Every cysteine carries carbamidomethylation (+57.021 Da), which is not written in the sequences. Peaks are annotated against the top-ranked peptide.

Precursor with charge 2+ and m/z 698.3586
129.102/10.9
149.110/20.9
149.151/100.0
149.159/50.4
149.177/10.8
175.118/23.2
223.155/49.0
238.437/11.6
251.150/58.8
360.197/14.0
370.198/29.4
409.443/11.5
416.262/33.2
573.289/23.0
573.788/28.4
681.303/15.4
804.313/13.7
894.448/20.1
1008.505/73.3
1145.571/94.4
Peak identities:
175.118 y1 +R
416.262 y3 +LQ
1008.505 y8
1145.571 y9 +H
573.289 y9 2+
251.150 b2 +HL
370.198 b3-H2O
223.155 a2
573.788 y9 2+ iso1
First choice: HLHNSYLDLQR
Chance of being right: 0.85
Other contenders: something else [0.15]
Precursor error: -2.0 ppm
Intensity explained: 60%
Bond coverage: 4 of 10
Species: Homo sapiens
Observed mass: 1394.703 Da
Specificity: one end was not made by the enzyme

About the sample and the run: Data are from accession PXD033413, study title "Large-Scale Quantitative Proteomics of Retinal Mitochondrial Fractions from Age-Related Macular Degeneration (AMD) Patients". Source species: Homo sapiens. Sample details: material: retinal pigment epithelium, organelle-enriched fraction; clinical group: early AMD (Minnesota Grading System stage 2). enzyme=trypsin. The measurements were made on Orbitrap Fusion Lumos.